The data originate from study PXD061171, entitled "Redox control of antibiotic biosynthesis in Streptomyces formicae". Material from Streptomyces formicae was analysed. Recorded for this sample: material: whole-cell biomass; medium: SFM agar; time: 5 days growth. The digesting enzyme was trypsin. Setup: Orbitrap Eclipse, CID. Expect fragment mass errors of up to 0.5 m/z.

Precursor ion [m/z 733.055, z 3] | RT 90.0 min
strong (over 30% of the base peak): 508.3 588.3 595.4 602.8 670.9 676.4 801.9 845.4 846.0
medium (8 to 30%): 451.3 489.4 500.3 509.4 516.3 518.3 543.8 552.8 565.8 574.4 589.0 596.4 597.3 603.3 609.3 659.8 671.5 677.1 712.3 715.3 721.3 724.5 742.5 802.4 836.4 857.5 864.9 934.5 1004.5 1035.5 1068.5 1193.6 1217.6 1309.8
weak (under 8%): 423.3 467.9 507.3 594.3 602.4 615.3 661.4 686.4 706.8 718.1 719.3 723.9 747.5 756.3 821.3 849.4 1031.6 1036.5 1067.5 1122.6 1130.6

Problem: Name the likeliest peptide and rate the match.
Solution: [+304.2071]-AIC[+57.0215]GDLTSAFDFSGK[+304.2071] [0.99]

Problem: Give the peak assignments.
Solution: 451.3: y1; 489.4: b2; 508.3: y2; 509.4: y2 isotope; 518.3: b7^2+; 552.8: b8-H2O^2+; 588.3: b9-H2O^2+; 595.4: y3; 596.4: y3 isotope; 597.3: b9^2+; 670.9: b10^2+; 719.3: b11-H2O^2+; 724.5: y4-H2O; 742.5: y4; 801.9: b12^2+; 821.3: b5; 836.4: b13-H2O^2+; 845.4: b13^2+; 857.5: y5; 934.5: b6; 1004.5: y6; 1035.5: b7; 1036.5: b7 isotope; 1122.6: b8; 1193.6: b9